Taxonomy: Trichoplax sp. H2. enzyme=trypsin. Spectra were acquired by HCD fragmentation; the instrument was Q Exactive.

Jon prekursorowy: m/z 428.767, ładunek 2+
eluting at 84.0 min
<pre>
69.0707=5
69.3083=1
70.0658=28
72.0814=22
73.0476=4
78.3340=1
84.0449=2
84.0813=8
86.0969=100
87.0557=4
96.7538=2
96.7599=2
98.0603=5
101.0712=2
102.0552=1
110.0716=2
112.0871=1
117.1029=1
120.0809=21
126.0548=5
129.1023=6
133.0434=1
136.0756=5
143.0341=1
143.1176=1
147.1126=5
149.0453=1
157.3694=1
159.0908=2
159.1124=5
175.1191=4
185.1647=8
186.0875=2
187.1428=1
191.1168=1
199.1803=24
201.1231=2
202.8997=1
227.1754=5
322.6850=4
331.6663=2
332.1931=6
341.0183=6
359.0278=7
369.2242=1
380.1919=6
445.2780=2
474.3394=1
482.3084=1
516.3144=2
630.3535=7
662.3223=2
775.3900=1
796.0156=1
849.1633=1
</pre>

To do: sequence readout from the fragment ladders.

Since the precursor at m/z 428.767 has charge 2+, its neutral mass is 855.519 Da.

The y series goes from the C-terminus, and its starting value is water plus a proton (19.018):
y1 147.1126: +128.0948 = K
y3 332.1931: +185.0805 = a gap, perhaps A + N, or G + Q
y4 445.2780: +113.0849 = L/I
y5 516.3144: +71.0364 = A
y6 630.3535: +114.0391 = N
What remains between the final y ion and the whole peptide (MH+)? 226.17 = tentatively L/I + L/I

So far the sequence reads [gap 226.17]NAL[gap 185.0805]K, with masses in place of the unread parts. L is written for L/I.

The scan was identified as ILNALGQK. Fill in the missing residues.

Gap 226.17 -> IL (226.168)
Gap 185.0805 -> GQ (185.080)
Its calculated mass is 855.518 Da, and the precursor gives 855.519.

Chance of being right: 98%
Peak labels: 84.0449 (imm. Q-NH3), 84.0813 (imm. K-NH3), 86.0969 (imm. L/I), 87.0557 (imm. N), 101.0712 (imm. Q), 129.1023 (y1-H2O), 147.1126 (y1), 186.0875 (internal NA), 199.1803 (a2), 227.1754 (b2), 332.1931 (y3), 445.2780 (y4), 516.3144 (y5), 630.3535 (y6)